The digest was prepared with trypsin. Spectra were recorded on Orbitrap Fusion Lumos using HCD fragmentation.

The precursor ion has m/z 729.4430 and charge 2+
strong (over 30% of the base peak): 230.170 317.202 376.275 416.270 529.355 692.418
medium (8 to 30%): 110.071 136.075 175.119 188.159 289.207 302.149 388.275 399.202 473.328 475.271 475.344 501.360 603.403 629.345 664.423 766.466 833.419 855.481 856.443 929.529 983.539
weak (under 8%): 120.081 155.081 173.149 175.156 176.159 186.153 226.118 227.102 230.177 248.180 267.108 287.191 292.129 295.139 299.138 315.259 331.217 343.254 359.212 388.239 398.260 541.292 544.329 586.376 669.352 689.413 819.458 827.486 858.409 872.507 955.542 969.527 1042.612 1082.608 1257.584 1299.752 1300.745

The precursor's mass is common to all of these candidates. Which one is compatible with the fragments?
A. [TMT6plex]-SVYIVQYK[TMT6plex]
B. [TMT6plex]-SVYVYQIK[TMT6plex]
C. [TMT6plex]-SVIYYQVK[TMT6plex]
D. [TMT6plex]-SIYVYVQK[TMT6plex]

C = [TMT6plex]-SVIYYQVK[TMT6plex].

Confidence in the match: almost certain, 99%
Labelled peaks:
  376.275 y1
  475.344 y2
  603.403 y3
  766.466 y4
  929.529 y5
  1042.612 y6
  317.202 b1
  416.270 b2
  529.355 b3
  692.418 b4
  855.481 b5
  983.539 b6
  1082.608 b7
  586.376 y3-NH3
  398.260 b2-H2O
  289.207 a1
  388.275 a2
  501.360 a3
  664.423 a4
  827.486 a5
  955.542 a6
  292.129 int. YQ
  136.075 Imm-Y
  230.170 tag ion
Probably mixed in: [TMT6plex]-LGGSSSDPPSSQSFSSFQR (3+), giving y1 175.119, b4 544.329, b7 833.419, y7 858.409, y11 1257.584